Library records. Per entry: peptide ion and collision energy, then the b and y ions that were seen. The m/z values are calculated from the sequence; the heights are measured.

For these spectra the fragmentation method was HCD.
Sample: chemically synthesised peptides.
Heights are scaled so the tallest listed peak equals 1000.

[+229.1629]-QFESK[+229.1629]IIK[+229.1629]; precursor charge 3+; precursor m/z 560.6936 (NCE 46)
1046.7338 30 = y5;
721.3718 340 = b4;
661.9260 140 = y7^2+;
652.9026 40 = b7^2+;
634.3398 520 = b3;
602.4438 370 = y3;
596.3605 120 = b6^2+;
588.3918 30 = y6^2+;
539.8185 280 = b5^2+;
523.8705 90 = y5^2+;
505.2972 310 = b2;
489.3598 700 = y2;
480.3545 40 = y4^2+;
376.2757 1000 = y1;
358.2288 970 = b1;
120.0811 80 = imm F

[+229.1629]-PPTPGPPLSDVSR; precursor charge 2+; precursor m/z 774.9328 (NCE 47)
1222.6426 80 = y12;
1188.6462 30 = b10;
1024.5422 230 = y10;
927.4894 60 = y9;
870.4680 100 = y8;
773.4152 80 = y7;
679.3976 550 = b5;
676.3624 40 = y6;
622.3762 20 = b4;
563.2784 60 = y5;
525.3234 330 = b3;
476.2463 100 = y4;
464.2484 30 = y9^2+;
435.7376 40 = y8^2+;
424.2757 20 = b2;
387.2112 20 = y7^2+;
361.2194 1000 = y3;
327.2230 110 = b1;
262.1510 150 = y2;
175.1190 690 = y1

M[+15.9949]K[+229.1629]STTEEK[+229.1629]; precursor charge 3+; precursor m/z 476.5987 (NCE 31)
923.4883 50 = y6;
836.4563 90 = y5;
735.4086 540 = y4;
693.3802 80 = b4;
640.8768 60 = y7^2+;
634.3609 650 = y3;
592.3326 110 = b3;
505.3183 1000 = y2;
376.2757 520 = y1;
368.2079 60 = y4^2+;
347.1938 30 = b4^2+;
296.6700 140 = b3^2+;
253.1539 160 = b2^2+

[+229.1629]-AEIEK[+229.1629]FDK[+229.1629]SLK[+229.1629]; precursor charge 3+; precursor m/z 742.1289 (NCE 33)
1291.7299 300 = b7;
1176.7029 40 = b6;
1048.6766 60 = y5;
962.5897 120 = y10^2+;
933.6497 430 = y4;
925.0555 90 = b10^2+;
898.0685 190 = y9^2+;
868.5135 80 = b9^2+;
841.5264 100 = y8^2+;
824.9975 120 = b8^2+;
777.0051 200 = y7^2+;
672.3766 150 = b4;
646.3685 670 = b7^2+;
598.3762 70 = y6^2+;
576.3918 160 = y3;
543.3340 100 = b3;
524.8420 60 = y5^2+;
515.3209 110 = b5^2+;
489.3598 90 = y2;
467.3285 1000 = y4^2+;
430.2499 240 = b2;
376.2757 310 = y1;
301.2073 140 = b1

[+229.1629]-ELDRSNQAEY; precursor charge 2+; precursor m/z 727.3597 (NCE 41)
1272.6382 20 = b9;
1143.5956 20 = b8;
1095.5065 200 = y9;
1072.5585 50 = b7;
982.4225 50 = y8;
944.4999 110 = b6;
867.3955 420 = y7;
830.4570 50 = b5;
743.4249 30 = b4;
636.8227 210 = b9^2+;
587.3238 1000 = b3;
572.3014 190 = b8^2+;
536.7828 370 = b7^2+;
472.7536 190 = b6^2+;
472.2969 380 = b2;
415.7321 60 = b5^2+;
359.2128 550 = b1;
182.0812 220 = y1